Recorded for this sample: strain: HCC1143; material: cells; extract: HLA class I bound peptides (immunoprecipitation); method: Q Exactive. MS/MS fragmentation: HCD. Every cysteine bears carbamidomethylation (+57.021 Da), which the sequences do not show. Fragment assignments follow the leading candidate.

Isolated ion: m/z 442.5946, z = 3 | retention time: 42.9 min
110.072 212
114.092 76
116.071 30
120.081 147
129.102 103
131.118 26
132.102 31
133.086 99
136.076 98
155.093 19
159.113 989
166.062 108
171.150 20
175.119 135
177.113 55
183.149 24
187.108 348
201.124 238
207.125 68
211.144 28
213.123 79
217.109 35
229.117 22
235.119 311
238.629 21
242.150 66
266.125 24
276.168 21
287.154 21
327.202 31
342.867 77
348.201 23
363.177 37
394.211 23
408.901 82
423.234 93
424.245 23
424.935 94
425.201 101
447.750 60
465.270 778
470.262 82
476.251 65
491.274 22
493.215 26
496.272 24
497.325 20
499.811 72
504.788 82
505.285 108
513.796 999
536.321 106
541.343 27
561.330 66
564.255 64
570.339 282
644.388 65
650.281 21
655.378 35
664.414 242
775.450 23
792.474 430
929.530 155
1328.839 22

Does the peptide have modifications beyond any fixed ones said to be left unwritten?
No modification to report.

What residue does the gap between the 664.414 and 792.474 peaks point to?
Measured gap 128.060 versus residue mass 128.059: a match to glutamine (Q).

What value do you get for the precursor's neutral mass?
1324.762 Da, found by subtracting 1.00728 from the m/z and multiplying the difference by 3.

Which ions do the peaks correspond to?
y1 175.119, y2 276.168, y3 423.234, y4 536.321, y5 664.414, y6 792.474, y7 929.530, y7(2+) 465.270, y8(2+) 513.796, y8(3+) 342.867, y9(2+) 570.339, b2 187.108, y6-NH3 775.450, y8-H2O(2+) 504.788, y8-NH3(2+) 505.285, y9-H2O(2+) 561.330, a2 159.113, internal-IP-CO 183.149, internal-PH-CO 207.125, internal-IP 211.144, internal-PH 235.119, internal-HQ 266.125, internal-IPH 348.201, internal-PHQ 363.177, internal-PHQK 491.274, imm(H) 110.072, imm(F) 120.081

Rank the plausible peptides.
{"SVIPHQKLFTR": "99%"}